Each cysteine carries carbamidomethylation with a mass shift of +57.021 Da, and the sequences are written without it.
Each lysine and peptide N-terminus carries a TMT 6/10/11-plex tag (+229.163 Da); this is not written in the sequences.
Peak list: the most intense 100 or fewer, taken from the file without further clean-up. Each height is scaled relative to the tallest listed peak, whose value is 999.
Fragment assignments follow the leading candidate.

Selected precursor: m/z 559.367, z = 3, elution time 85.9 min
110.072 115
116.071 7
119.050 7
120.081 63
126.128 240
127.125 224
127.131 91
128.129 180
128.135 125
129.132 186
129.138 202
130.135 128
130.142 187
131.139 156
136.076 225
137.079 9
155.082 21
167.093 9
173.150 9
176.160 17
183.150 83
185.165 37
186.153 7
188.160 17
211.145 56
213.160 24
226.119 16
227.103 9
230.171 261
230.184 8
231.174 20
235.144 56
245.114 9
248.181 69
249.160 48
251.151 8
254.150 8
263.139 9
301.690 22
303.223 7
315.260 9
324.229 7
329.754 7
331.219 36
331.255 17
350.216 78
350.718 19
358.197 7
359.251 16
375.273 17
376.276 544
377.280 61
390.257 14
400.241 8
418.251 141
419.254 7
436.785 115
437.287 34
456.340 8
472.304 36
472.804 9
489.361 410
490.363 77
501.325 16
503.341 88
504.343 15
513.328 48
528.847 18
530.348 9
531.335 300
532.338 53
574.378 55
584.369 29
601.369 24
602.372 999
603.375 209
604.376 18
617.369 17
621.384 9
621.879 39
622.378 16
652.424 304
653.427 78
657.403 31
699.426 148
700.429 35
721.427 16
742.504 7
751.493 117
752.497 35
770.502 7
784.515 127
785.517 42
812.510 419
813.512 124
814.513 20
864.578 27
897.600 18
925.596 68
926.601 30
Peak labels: 376.28 [y1 +K], 489.36 [y2 +I], 652.42 [y3 +Y], 751.49 [y4 +V], 864.58 [y5 +I], 331.22 [b1 +T], 418.25 [b2 +S], 531.34 [b3 +L], 602.37 [b4 +A], 699.43 [b5 +P], 812.51 [b6 +I], 925.60 [b7 +I], 359.25 [y1-NH3], 400.24 [b2-H2O], 513.33 [b3-H2O], 303.22 [a1], 390.26 [a2], 503.34 [a3], 574.38 [a4], 784.52 [a6], 897.60 [a7], 183.15 [int. PI-CO], 185.17 [int. IV-CO], 211.15 [int. PI], 213.16 [int. IV], 235.14 [int. VY-CO], 263.14 [int. VY], 324.23 [int. PII], 136.08 [imm Y], 230.17 [tag ion], 126.13 [reporter], 127.13 [reporter], 127.13 [reporter], 128.13 [reporter], 128.14 [reporter], 129.13 [reporter], 129.14 [reporter], 130.14 [reporter], 130.14 [reporter], 131.14 [reporter], 137.08 [imm Y M+1], 231.17 [tag ion M+1], 377.28 [y1 M+1], 419.25 [b2 M+1], 490.36 [y2 M+1], 504.34 [a3 M+1], 532.34 [b3 M+1], 603.38 [b4 M+1], 604.38 [b4 M+2], 653.43 [y3 M+1], 700.43 [b5 M+1], 752.50 [y4 M+1], 785.52 [a6 M+1], 813.51 [b6 M+1], 814.51 [b6 M+2], 926.60 [b7 M+1]
Peptide: TSLAPIIVYIK
Probability: 99%
Mods: only the fixed ones
Formula: C75[13C]8H140N14[15N]2O19
Explained intensity: 87%
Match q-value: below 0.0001
Protein match: Voltage-dependent L-type calcium channel subunit beta-1 (Cacnb1, Q8R3Z5)
Location: 335-345
Organism: Mus musculus
Observed mass: 1675.079 Da

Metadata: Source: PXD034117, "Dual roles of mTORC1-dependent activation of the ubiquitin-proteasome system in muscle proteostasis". The origin of the sample is Mus musculus. Recorded for this sample: material: skeletal muscle. Cleaved with trypsin. The instrument was Q Exactive HF.